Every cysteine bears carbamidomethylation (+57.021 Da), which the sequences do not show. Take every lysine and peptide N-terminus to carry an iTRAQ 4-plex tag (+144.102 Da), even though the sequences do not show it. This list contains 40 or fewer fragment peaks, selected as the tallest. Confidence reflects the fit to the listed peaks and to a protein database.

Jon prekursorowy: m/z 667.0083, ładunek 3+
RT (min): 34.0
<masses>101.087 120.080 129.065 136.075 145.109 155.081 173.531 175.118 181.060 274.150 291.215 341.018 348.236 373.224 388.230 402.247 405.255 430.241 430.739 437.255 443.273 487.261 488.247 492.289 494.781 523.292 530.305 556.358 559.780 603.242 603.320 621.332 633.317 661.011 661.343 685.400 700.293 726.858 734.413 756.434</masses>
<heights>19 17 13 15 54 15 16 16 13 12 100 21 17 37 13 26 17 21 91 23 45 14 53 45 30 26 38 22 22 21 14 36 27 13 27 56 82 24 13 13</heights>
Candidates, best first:
1. VNKDDEEFIESNK (highly likely, 90%)
Chemical formula: C78[13C]9H139N20[15N]3O30
Theoretical neutral mass: 1998.0271 Da
Share of listed intensity explained: 45%
Backbone bonds with an ion: 8 of 12
From protein: Ceruloplasmin (CP, P00450)
Residues: 945-957
Order taken from the database: V1-D4
Ion assignments:
- 291.215: y1
- 405.255: y2
- 492.289: y3
- 621.332: y4
- 734.413: y5
- 373.224: b4^2+
- 430.739: b5^2+
- 559.780: b7^2+
- 633.317: b8^2+
- 388.230: y2-17
- 603.320: y4-18
- 661.011: prec-18^3+
- 661.343: prec-17^3+
- 120.080: imm(F)
- 145.109: intact tag

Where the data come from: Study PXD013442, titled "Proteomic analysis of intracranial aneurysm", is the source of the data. The sample analysed here came from Homo sapiens. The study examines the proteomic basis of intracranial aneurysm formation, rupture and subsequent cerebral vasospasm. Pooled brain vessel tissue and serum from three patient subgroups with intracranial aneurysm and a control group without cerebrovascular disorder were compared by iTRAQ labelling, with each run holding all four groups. Sample details: material: brain vessel tissue; groups in itraq mix: control and three intracranial aneurysm subgroups (pooled). Enzyme used for proteolysis: trypsin. How were the spectra acquired? On LTQ Orbitrap, using HCD.